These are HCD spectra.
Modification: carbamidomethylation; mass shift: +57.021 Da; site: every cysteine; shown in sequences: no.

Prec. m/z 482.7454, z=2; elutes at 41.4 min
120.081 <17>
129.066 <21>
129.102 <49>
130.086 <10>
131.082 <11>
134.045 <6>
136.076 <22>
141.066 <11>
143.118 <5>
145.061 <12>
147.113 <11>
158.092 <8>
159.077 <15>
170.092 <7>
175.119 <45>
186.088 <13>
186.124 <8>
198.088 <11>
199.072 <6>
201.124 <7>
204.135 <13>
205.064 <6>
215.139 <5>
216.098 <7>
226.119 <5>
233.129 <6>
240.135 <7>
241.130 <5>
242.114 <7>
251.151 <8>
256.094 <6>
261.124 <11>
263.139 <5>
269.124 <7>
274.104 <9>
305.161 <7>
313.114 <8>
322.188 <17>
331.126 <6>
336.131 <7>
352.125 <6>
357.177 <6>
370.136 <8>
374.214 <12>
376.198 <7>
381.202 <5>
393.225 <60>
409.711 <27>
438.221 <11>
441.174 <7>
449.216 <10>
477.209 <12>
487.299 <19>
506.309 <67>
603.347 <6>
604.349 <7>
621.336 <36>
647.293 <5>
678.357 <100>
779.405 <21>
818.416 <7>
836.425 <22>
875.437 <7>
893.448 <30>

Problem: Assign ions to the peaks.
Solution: y1 +R at 175.119 | y2 +F at 322.188 | y3 +A at 393.225 | y4 +I at 506.309 | y5 +D at 621.336 | y6 +G at 678.357 | y7 +T at 779.405 | y8 +G at 836.425 | y9 +G at 893.448 | b2 +AG at 129.066 | b3 +G at 186.088 | y2-NH3 at 305.161 | y3-NH3 at 376.198 | y7-H2O++ at 381.202 | y8-H2O at 818.416 | y8-H2O++ at 409.711 | y9-H2O at 875.437 | y9-H2O++ at 438.221 | b4-H2O at 269.124 | b6-H2O at 441.174 | a3 at 158.092 | internal-GT-CO at 131.082 | internal-GT-H2O at 141.066 | internal-GT at 159.077 | internal-GGT-H2O at 198.088 | internal-GGT at 216.098 | internal-TGD-H2O at 256.094 | internal-TGD at 274.104 | internal-GTGD at 331.126 | internal-GDIA at 357.177 | immonium F at 120.081

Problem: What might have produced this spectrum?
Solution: {"AGGTGDIAFR": "almost certain"}

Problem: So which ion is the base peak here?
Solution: That peak, m/z 678.357, is y6: the last 6 residues (GDIAFR), charge 1+.

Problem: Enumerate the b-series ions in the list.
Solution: b2 and b3.

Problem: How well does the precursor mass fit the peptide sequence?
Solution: We calculate m/z 482.7460, so the error is -1.2 ppm.